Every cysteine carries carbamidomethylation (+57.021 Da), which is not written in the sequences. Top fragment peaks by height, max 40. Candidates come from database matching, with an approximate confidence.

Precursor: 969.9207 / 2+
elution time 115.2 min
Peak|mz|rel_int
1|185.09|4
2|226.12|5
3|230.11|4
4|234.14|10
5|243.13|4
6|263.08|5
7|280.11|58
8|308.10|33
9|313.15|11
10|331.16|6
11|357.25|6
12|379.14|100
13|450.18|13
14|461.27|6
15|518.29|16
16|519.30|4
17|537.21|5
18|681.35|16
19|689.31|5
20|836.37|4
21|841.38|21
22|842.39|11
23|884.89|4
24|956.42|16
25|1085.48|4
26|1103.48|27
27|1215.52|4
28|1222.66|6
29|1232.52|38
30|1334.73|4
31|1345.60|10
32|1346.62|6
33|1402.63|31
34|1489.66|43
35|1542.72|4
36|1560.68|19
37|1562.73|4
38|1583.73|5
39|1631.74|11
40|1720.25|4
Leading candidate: CFAASGLEFDCYGGGLSK
ID confidence: 99%
Next best: none found
Mods: only the fixed ones
Chemical formula: C84H123N21O28S2
Matched intensity: 85%
Bonds covered: 13 of 17
Taxon: Homo sapiens
Measured neutral mass: 1937.827 Da
Residues whose order the peaks leave open: C1-F2, G14-L16, S17-K18
Assigned peaks:
mz,ion
230.11,internal AAS
234.14,y2
243.13,internal LE
280.11,a2
308.10,b2
379.14,b3
450.18,b4
461.27,y5
518.29,y6
537.21,b5
681.35,y7
689.31,b7-18
836.37,b8
841.38,y8
956.42,y9
1085.48,y10-18
1103.48,y10
1215.52,y11-17
1232.52,y11
1345.60,y12
1402.63,y13
1489.66,y14
1560.68,y15
1631.74,y16

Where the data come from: This one is from Homo sapiens. Experimental condition: strain: K562; treatment: none (nuclear proteome); extract: nuclear extract, FASP digest; method: label-free, SAX fractionation; fraction: SAX pH 4. Digestion protease: trypsin. Fragmentation by HCD.